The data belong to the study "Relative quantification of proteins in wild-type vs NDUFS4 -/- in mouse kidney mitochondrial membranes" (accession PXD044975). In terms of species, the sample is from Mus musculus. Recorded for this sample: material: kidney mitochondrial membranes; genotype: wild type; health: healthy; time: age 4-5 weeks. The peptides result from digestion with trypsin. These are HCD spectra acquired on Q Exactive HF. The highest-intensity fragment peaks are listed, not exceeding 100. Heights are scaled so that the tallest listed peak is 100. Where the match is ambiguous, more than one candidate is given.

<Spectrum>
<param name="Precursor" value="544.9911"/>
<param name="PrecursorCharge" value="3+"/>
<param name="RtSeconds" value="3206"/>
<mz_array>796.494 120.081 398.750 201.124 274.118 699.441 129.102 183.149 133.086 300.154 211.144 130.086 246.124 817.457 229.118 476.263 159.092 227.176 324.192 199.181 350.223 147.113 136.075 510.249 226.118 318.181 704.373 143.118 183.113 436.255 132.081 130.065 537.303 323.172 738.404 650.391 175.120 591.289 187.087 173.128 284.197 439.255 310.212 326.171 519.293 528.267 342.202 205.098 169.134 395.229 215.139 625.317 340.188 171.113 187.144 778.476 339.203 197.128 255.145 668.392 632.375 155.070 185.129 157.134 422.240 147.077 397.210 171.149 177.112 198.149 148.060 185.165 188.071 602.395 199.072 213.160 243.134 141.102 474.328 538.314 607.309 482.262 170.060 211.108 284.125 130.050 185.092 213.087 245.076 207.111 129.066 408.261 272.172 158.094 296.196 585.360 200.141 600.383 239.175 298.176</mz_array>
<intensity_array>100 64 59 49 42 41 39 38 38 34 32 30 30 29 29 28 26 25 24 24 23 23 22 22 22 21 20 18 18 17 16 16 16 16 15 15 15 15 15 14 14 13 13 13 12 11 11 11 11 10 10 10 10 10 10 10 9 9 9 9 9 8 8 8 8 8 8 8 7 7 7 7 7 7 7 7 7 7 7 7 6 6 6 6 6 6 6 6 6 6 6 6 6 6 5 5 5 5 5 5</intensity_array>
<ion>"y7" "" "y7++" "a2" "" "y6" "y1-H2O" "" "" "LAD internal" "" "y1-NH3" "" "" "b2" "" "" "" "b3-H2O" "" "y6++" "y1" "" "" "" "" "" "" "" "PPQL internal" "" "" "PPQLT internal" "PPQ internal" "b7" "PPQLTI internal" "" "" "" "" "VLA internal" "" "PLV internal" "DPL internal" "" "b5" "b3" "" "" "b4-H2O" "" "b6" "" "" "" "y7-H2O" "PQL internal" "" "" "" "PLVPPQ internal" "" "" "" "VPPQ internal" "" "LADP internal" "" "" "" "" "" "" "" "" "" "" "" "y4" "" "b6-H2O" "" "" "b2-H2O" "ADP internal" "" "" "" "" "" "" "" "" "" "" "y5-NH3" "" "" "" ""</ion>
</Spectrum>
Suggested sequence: EVLADPLVPPQLTIK
Confidence: 99%
Precursor error: +1.0 ppm; Intensity explained: 42%; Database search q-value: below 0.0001; Source protein: NADH-ubiquinone oxidoreductase 75 kDa subunit, mitochondrial (Ndufs1, Q91VD9); Species: Mus musculus; Neutral mass: 1631.951 Da